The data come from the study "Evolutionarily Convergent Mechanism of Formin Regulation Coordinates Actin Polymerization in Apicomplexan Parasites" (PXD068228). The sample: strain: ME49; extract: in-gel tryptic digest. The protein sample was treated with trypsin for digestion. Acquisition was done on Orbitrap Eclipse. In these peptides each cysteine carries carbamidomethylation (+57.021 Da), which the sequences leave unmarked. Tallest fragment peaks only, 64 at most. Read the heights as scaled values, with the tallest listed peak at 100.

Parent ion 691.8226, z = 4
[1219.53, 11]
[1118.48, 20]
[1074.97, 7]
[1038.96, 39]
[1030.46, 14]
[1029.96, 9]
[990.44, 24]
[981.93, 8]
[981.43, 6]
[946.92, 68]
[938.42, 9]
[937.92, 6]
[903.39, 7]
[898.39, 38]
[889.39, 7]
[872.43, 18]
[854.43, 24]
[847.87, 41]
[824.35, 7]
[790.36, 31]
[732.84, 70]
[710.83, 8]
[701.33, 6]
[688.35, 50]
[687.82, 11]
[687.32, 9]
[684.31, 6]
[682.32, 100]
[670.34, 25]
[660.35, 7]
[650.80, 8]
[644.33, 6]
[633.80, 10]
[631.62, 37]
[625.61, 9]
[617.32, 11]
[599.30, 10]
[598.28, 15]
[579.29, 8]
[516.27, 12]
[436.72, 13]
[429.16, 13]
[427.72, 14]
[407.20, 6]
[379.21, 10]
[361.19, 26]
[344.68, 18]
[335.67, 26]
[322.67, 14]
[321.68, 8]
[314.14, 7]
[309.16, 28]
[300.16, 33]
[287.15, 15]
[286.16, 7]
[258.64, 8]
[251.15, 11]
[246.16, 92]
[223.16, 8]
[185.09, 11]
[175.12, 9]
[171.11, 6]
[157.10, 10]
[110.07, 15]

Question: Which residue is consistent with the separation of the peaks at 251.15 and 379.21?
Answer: The interval measures 128.06 and matches glutamine (Q), residue mass 128.06.

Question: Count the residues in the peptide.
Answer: 25 residues in total.

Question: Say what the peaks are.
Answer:
- 175.12: y(1) +R
- 246.16: y(2) +A
- 361.19: y(3) +D
- 684.31: y(6) +HAD
- 598.28: y(10)^2
- 633.80: y(11)^2 +A
- 682.32: y(12)^2 +P
- 732.84: y(13)^2 +T
- 790.36: y(14)^2 +D
- 847.87: y(15)^2 +D
- 898.39: y(16)^2 +T
- 946.92: y(17)^2 +P
- 631.62: y(17)^3
- 990.44: y(18)^2 +S
- 1038.96: y(19)^2 +P
- 251.15: b(2) +HL
- 379.21: b(3) +Q
- 516.27: b(4) +H
- 258.64: b(4)^2
- 617.32: b(5) +T
- 309.16: b(5)^2
- 688.35: b(6) +A
- 344.68: b(6)^2
- 872.43: b(8) +PS
- 436.72: b(8)^2
- 650.80: b(12)^2
- 701.33: b(13)^2 +T
- 889.39: y(16)-H2O^2
- 937.92: y(17)-H2O^2
- 938.42: y(17)-NH3^2
- 981.43: y(18)-H2O^2
- 981.93: y(18)-NH3^2
- 1029.96: y(19)-H2O^2
- 1030.46: y(19)-NH3^2
- 300.16: b(5)-H2O^2
- 670.34: b(6)-H2O
- 335.67: b(6)-H2O^2
- 854.43: b(8)-H2O
- 427.72: b(8)-H2O^2
- 223.16: a(2)
- 660.35: a(6)
- 687.32: precursor-H2O^4
- 157.10: internal-PS-CO
- 185.09: internal-PS
- 314.14: internal-PTD
- 407.20: internal-HTAP
- 429.16: internal-PTDD
- 110.07: Imm-H

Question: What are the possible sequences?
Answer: HLQHTAPSPTDDTPAPEREHADDAR (99%)